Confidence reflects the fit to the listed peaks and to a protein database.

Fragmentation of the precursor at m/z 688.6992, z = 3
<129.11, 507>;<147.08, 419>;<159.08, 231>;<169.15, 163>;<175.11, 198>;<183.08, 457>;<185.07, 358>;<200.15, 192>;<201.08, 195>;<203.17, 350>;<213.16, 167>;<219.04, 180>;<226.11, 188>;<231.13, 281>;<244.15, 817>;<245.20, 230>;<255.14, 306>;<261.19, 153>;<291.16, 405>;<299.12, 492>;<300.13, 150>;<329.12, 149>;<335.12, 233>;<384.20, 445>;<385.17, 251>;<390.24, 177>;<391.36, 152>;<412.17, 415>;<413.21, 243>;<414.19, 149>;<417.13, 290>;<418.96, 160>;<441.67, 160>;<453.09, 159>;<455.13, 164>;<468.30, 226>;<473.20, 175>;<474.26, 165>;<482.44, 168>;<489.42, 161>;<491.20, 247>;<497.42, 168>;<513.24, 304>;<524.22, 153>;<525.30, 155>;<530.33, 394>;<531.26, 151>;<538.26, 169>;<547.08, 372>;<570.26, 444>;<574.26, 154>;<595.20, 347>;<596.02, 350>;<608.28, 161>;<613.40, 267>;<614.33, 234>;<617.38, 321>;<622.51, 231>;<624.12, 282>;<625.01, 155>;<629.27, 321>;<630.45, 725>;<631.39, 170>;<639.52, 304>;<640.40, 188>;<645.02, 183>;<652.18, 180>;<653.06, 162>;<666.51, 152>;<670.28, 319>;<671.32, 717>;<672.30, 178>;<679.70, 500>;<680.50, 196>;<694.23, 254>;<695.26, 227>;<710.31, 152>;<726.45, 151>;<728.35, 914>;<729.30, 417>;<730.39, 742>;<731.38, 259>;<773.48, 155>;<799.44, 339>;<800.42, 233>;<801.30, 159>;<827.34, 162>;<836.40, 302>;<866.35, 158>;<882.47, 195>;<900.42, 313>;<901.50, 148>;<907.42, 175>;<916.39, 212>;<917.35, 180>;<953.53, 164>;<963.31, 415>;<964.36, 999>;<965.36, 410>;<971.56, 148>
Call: ASPAGTAGGPVAGVATAGTGPVAAR
Confidence in the match: 0.99
Lower-ranked matches: n/a
Chemical formula: C87H146N28O30 | Calculated mass: 2063.0760 Da | Matched intensity: 23% | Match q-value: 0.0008 | Precursor neutral mass: 2063.076 Da
What each peak is: 159.08 (b2 or y3++), 175.11 (y1), 384.20 (b5), 513.24 (y5), 538.26 (b7-H2O or b14-H2O++), 570.26 (y6), 595.20 (b8-H2O), 670.28 (b9), 671.32 (y7), 672.30 (y7 iso1), 710.31 (y8-H2O), 726.45 (y17++), 728.35 (y8), 729.30 (y8 iso1), 799.44 (y9), 866.35 (b11), 882.47 (y10-H2O), 900.42 (y10), 901.50 (y10 iso1), 953.53 (y23++ or y11-H2O), 971.56 (y11)

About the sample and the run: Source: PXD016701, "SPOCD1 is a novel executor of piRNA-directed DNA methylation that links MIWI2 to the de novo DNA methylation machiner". The origin of the sample is Mus musculus. The study asks how the piRNA-guided protein MIWI2 directs de novo DNA methylation of young transposable elements in male foetal germ cells. Anti-HA affinity purifications from foetal testes of mice carrying HA-tagged SPOCD1 were compared with the same purification from wild-type testes to find SPOCD1-associated proteins, with lysates treated with benzonase. Proteolysis: trypsin. Instrument and fragmentation method: Orbitrap Fusion Lumos, HCD. Fragments were measured at unit resolution, so match them within 0.5 m/z.